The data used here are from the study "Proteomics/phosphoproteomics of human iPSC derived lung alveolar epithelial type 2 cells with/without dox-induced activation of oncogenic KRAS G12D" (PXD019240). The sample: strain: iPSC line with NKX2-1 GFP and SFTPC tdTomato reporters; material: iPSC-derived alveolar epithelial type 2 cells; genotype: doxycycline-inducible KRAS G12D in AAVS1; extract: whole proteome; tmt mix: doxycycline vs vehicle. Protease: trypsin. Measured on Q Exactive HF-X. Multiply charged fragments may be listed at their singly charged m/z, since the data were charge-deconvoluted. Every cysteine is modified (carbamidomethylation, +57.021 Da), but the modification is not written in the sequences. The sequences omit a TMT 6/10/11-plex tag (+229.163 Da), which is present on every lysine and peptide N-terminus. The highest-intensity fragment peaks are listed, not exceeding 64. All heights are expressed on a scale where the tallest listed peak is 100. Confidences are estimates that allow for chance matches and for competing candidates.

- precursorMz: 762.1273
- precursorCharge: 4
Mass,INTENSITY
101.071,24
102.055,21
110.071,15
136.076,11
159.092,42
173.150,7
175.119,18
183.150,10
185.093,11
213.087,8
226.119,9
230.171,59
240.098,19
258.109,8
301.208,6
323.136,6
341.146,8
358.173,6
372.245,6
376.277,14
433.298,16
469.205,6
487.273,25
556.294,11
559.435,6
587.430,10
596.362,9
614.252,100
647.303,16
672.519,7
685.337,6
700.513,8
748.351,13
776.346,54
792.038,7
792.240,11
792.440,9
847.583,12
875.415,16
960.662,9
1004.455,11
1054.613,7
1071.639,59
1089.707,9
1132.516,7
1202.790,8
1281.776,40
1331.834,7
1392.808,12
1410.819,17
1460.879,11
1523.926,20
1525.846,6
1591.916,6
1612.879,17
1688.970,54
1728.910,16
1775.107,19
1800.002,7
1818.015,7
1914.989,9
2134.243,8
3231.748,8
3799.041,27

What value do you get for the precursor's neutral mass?
3044.480 Da, where the mass equals 4 times (m/z − 1.00728).

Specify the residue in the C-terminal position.
R, that is, arginine.

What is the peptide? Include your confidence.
{"AADCEVEQWDSDEPIPAKELER": 0.99}

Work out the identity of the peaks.
mz,ion
175.119,y(1) +R
1071.639,y(7)
1281.776,y(9) +PI
1410.819,y(10) +E
1525.846,y(11) +D
1612.879,y(12) +S
301.208,b(1) +A
372.245,b(2) +A
487.273,b(3) +D
647.303,b(4) +C
776.346,b(5) +E
875.415,b(6) +V
1004.455,b(7) +E
1132.516,b(8) +Q
1054.613,y(7)-NH3
1392.808,y(10)-H2O
748.351,a(5)
101.071,imm Q
102.055,imm E
159.092,imm W
230.171,intact tag